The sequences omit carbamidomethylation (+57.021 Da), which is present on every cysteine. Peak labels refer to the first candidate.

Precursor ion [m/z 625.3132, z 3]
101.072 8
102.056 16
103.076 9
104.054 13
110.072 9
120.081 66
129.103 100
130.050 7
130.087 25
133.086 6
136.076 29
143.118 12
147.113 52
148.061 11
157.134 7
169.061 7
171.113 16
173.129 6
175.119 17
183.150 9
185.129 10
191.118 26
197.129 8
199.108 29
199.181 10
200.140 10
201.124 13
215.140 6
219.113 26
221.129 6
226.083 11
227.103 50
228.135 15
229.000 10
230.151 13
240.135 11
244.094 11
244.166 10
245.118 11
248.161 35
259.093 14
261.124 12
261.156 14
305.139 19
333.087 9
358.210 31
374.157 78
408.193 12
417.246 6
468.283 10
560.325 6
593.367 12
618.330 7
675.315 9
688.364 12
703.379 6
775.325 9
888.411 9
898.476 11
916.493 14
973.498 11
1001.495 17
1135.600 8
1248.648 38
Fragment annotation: 101.072 (imm. Q), 102.056 (imm. E), 104.054 (imm. M), 129.103 (y1-H2O), 130.087 (y1-NH3), 147.113 (y1), 261.156 (y2), 358.210 (y3), 675.315 (y6), 898.476 (b8)
Peptide: SVRQNLAEMGLAMDPNK
Confidence: fairly high
Modifications: none
Calculated monoisotopic mass: 1872.9186 Da
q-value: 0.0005
Protein match: Nucleolar protein 16 (Nop16, Q9CPT5)
Position in protein: 48-64
Species: Mus musculus

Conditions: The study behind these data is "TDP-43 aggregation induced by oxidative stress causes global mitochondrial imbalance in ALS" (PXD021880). The sample was sourced from Mus musculus. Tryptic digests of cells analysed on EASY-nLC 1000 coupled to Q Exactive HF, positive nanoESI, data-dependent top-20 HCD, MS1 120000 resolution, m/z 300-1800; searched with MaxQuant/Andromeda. The proteins underwent trypsin digestion. Source instrument: Q Exactive HF. Multiply charged fragments may be listed at their singly charged m/z, since the data were charge-deconvoluted.